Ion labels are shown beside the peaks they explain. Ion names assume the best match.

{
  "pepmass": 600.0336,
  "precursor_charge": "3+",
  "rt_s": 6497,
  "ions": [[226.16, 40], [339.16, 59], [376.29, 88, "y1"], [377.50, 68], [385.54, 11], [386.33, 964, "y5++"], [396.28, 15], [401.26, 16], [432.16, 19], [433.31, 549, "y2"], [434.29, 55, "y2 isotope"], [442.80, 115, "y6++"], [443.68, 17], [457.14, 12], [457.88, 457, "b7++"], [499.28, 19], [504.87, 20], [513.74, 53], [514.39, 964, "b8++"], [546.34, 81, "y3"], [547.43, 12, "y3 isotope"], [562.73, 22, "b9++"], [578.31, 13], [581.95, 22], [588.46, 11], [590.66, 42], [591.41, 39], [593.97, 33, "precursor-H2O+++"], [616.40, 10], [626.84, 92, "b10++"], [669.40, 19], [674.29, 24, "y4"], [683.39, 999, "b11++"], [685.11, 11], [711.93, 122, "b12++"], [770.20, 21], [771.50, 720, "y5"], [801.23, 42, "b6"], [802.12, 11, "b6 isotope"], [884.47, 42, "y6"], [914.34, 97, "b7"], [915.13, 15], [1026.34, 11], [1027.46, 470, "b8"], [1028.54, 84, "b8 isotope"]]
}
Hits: {"[TMT6plex]-SDALGQILPQLGK[TMT6plex]": "confident, 99%"}
Formula: C75[13C]8H142N18[15N]2O23; Monoisotopic mass: 1797.0766 Da; Precursor error: +1.3 ppm; Share of listed intensity explained: 91%; Order not shown by the fragments: S1-Q6

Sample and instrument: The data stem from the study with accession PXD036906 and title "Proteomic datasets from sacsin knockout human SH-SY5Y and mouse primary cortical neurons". Sample origin: Mus musculus. Enzyme used for proteolysis: trypsin. Which fragmentation method? CID. Fragment tolerance: 0.5 m/z.